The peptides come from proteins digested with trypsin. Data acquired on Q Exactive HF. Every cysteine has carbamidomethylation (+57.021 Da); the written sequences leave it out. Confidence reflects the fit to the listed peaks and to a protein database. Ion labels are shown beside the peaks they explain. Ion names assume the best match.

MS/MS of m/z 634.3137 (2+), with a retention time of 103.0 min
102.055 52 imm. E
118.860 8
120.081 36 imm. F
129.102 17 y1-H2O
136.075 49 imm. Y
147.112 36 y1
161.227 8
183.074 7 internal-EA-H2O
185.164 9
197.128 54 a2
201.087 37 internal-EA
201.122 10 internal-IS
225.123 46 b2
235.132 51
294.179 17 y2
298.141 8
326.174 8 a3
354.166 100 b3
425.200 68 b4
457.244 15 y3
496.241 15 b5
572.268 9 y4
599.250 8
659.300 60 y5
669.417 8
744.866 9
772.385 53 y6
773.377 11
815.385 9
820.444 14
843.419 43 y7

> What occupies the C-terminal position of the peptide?
Lysine (K).

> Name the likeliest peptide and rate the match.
{"(pyro)-QLEAAISDYFK": "99%"}

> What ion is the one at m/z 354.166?
The ion b3 accounts for m/z 354.166: the first 3 residues (QLE), charge 1+.

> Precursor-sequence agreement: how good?
Expected m/z 634.3139; deviation -0.3 ppm.

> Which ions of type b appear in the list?
b2, b3, b4 and b5.